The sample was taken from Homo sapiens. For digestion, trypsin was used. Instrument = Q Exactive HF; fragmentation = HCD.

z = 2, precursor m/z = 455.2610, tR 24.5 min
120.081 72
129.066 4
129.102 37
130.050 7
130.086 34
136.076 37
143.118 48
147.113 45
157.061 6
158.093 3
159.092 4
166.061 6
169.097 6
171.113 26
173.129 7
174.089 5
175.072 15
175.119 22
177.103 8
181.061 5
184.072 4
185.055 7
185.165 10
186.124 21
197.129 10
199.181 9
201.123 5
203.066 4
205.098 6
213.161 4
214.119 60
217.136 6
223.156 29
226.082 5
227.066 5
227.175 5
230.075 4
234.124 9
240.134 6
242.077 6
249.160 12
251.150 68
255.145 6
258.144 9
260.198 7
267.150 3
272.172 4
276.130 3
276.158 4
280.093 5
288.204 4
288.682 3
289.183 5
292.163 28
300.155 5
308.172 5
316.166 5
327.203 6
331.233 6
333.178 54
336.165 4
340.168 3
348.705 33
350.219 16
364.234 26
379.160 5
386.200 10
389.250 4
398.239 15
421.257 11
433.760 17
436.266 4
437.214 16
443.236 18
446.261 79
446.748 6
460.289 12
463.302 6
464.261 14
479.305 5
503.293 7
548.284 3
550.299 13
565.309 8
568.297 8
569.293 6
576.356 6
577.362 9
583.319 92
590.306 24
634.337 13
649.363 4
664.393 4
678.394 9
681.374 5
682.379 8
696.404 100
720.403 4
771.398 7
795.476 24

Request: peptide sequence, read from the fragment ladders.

Precursor at m/z 455.2610 and 2+, hence neutral mass 908.507 Da.

The y ladder begins at 19.018 (water plus a proton) and is read from the C-terminus:
y1 147.113: +128.095 = K
y2 276.158: +129.045 = E
y3 333.178: +57.020 = G
y4 446.261: +113.083 = L/I
y5 583.319: +137.058 = H
y6 696.404: +113.085 = L/I
y7 795.476: +99.072 = V
Subtract the last y ion from the whole peptide (MH+): 114.04 = maybe N, or G + G

b series from the N-terminal end, starting value H+ (1.007):
b2 214.119: +213.112 = perhaps G + R, or N + V (order unknown)
b3 327.203: +113.084 = L/I
b4 464.261: +137.058 = H

Reading, N- to C-terminus: (114.04 Da)VLHLGEK (unresolved stretches are given as masses). Leu and Ile weigh the same, so both are written L.

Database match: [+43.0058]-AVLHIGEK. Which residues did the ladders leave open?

- [+43.0058]-A: calculated 114.043, observed 114.04
Whole peptide: calculated 908.508 Da, measured 908.507.

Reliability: probable
Assignments:
ion	m/z
y(1)	147.11
y(2)	276.16
y(3)	333.18
y(4)	446.26
y(5)	583.32
y(5)^2+	292.16
y(6)	696.40
y(6)^2+	348.71
y(7)	795.48
y(7)^2+	398.24
b(2)	214.12
b(3)	327.20
b(4)	464.26
y(1)-H2O	129.10
y(1)-NH3	130.09
y(2)-H2O	258.14
y(5)-H2O	565.31
y(6)-H2O	678.39
a(2)	186.12
a(4)	436.27
precursor-NH3^2+	446.75
int(IG-CO)	143.12
int(IG)	171.11
int(VL-CO)	185.17
int(VL)	213.16
int(LH-CO)	223.16
int(LH)	251.15
int(IGE)	300.16
int(HIG)	308.17
int(VLH)	350.22
int(LHI)	364.23
int(LHIG)	421.26
int(HIGE)	437.21
int(VLHI)	463.30